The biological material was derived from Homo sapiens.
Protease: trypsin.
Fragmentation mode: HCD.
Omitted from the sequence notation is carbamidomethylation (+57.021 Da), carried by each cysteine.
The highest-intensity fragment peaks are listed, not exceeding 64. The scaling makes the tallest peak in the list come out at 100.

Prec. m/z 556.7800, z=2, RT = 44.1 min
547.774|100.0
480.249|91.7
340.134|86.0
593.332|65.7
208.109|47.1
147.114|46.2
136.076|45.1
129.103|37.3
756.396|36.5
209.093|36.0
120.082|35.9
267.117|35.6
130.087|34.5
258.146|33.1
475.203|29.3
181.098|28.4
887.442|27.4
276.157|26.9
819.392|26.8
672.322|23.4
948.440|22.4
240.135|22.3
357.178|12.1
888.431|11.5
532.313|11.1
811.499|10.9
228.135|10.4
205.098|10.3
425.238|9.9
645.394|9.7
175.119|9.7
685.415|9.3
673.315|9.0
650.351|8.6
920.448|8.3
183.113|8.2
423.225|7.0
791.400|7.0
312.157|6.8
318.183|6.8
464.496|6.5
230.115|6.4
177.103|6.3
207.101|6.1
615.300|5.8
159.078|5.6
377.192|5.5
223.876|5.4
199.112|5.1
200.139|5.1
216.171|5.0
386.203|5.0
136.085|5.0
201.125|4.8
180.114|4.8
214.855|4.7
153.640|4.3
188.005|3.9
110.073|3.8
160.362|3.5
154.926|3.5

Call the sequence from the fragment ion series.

For precursor m/z 556.7800 and charge 2+: neutral mass 1111.545 Da.

y-ion series, C-terminus onward, starting at 19.018 (water plus a proton):
y1 147.114: +128.096 = K
y2 276.157: +129.043 = E
y3 423.225: +147.068 = F
y4 480.249: +57.024 = G
y5 593.332: +113.083 = L/I
y6 756.396: +163.064 = Y
y7 887.442: +131.046 = M
Subtract the last y ion from the whole peptide (MH+): 225.11 = a gap that may be P + Q (this step gives no order)

These steps get as far as <gap 225.11>MYLGFEK, leaving the gaps open. L stands for leucine or isoleucine, which have the same mass.

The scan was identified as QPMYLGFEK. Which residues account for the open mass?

- QP: calculated 225.111, observed 225.11
The whole peptide comes to 1111.537 Da, against 1111.545 measured.

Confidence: 0.99
Explained peaks: 547.774: precursor-H2O²⁺, 480.249: y4, 340.134: b3-NH3, 593.332: y5, 208.109: b2-H2O, 147.114: y1, 136.076: imm(Y), 129.103: y1-H2O, 756.396: y6, 209.093: b2-NH3, 120.082: imm(F), 130.087: y1-NH3, 258.146: y2-H2O, 887.442: y7, 276.157: y2, 819.392: b7-H2O, 672.322: b6-H2O, 948.440: b8-H2O, 205.098: internal-GF, 673.315: b6-NH3, 423.225: y3, 318.183: internal-LGF, 177.103: internal-GF-CO, 615.300: b5-H2O